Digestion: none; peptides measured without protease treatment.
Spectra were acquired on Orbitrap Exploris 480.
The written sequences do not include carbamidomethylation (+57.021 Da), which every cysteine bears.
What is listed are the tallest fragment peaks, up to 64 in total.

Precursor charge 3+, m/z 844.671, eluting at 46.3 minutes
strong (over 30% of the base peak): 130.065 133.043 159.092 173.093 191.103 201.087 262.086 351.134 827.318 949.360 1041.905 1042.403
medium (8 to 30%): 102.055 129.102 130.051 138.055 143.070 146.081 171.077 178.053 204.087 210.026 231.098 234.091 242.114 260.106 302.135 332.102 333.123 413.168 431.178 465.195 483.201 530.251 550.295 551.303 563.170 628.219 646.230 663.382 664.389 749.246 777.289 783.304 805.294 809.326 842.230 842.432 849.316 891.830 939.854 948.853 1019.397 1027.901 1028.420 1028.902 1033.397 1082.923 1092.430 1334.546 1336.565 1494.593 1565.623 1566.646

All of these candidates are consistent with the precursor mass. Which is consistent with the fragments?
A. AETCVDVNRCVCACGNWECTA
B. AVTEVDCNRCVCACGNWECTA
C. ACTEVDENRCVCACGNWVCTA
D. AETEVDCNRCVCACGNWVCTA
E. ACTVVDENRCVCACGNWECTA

AETEVDCNRCVCACGNWVCTA, option D.

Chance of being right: 99%
Fragment ions: 191.103 [y2 +TA], 351.134 [y3 +C], 201.087 [b2 +AE], 302.135 [b3 +T], 431.178 [b4 +E], 530.251 [b5 +V], 805.294 [b7 +DC], 1334.546 [b11], 1494.593 [b12 +C], 1565.623 [b13 +A], 783.304 [b13++], 891.830 [b15++ +CG], 948.853 [b16++ +N], 1041.905 [b17++ +W], 333.123 [y3-H2O], 949.360 [y8-H2O], 1042.403 [y17-H2O++], 413.168 [b4-H2O], 939.854 [b16-H2O++], 1033.397 [b17-NH3++], 1082.923 [b18-NH3++], 173.093 [a2], 231.098 [int ET], 234.091 [int CT-CO], 260.106 [int CV], 262.086 [int CT], 332.102 [int CGN], 102.055 [immonium E], 133.043 [immonium C(cam)], 159.092 [immonium W]